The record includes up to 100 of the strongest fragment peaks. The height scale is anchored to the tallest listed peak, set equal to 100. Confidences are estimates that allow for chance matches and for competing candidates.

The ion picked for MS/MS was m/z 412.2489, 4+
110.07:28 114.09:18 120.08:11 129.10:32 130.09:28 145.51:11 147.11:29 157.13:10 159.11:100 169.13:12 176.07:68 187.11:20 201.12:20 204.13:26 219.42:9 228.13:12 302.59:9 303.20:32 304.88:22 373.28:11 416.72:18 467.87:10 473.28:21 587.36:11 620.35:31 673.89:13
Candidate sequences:
- ISVPVNRVEHVIVGK, 90%
Modified residues: none | Calculated mass: 1644.9675 Da | Explained intensity: 37% | Bond coverage: 5 of 14 | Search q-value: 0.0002 | Taxon: Bacillus subtilis | Measured neutral mass: 1644.966 Da
Identified fragments:
110.07,Imm-H
129.10,y_1-18
130.09,y_1-17
147.11,y_1
187.11,y_2-17
201.12,b_2
204.13,y_2
303.20,y_3
673.89,y_12^2+

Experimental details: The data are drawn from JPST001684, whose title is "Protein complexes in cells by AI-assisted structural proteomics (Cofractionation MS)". Species sampled: Bacillus subtilis subsp. subtilis str. 168. Experimental condition: strain: 168. Digestion was done with trypsin. Instrument of acquisition: Q Exactive.